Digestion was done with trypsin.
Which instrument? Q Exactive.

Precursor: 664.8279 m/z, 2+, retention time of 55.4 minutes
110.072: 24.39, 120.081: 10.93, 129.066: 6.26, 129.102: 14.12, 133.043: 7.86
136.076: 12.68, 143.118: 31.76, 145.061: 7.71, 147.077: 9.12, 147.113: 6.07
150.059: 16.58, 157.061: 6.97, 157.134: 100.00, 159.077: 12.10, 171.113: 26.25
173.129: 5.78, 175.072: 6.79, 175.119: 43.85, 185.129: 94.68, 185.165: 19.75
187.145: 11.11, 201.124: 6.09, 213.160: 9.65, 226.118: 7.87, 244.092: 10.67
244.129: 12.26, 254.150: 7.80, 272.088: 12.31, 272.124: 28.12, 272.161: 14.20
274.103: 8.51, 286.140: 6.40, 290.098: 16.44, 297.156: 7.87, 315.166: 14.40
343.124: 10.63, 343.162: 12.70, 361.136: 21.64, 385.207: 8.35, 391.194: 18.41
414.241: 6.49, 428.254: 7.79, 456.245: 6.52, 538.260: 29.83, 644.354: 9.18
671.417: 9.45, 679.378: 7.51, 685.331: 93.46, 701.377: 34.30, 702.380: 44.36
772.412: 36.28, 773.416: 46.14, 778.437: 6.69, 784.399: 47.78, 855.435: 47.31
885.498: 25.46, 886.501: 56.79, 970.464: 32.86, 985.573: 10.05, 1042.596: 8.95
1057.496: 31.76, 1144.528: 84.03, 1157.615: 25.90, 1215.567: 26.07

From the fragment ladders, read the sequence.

At charge 2+, a precursor m/z of 664.8279 gives a neutral mass of 1327.641 Da.

Series: y; read from: C-terminus; start: water plus a proton (19.018):
y1 175.119: +156.101 = R
y3 391.194: +216.075 = a gap that may be D + T, or E + S (this step gives no order)
y4 538.260: +147.066 = F
y5 685.331: +147.071 = F
y6 784.399: +99.068 = V
y7 855.435: +71.036 = A
y8 970.464: +115.029 = D
y9 1057.496: +87.032 = S
y10 1144.528: +87.032 = S
y11 1215.567: +71.039 = A
Last y ion to MH+: 113.08 = L/I

The b series is read from the N-terminus and starts from a proton (1.007):
b2 185.129: +184.122 = a gap that may be A + L/I (this step gives no order)
b3 272.161: +87.032 = S

What the steps support is LASSDAVFF[216.075]R; they leave the rest open. Any L could be I.

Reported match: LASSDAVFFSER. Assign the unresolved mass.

SE accounts for the 216.075 gap (calc. 216.075).
Total: 1327.641 Da calculated, 1327.641 Da from the precursor.

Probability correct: 0.99
Assignments: 120.081 = imm F | 147.077 = internal-SS-CO | 157.061 = internal-SS-H2O | 157.134 = a2 | 159.077 = internal-AS | 175.072 = internal-SS | 175.119 = y1 | 185.129 = b2 | 254.150 = b3-H2O | 272.088 = internal-SSD-H2O | 272.161 = b3 | 274.103 = internal-SDA | 290.098 = internal-SSD | 361.136 = internal-ASSD | 391.194 = y3 | 538.260 = y4 | 685.331 = y5 | 784.399 = y6 | 855.435 = y7 | 970.464 = y8 | 1057.496 = y9 | 1144.528 = y10 | 1215.567 = y11
Probably co-isolated: VADGVLAGPC[Carbamidomethyl]LVR, charge 2, m/z 663.86; its peaks: 171.113 = b2 | 286.140 = b3 | 343.162 = b4 | 644.354 = y5 | 701.377 = y6 | 772.412 = y7 | 885.498 = y8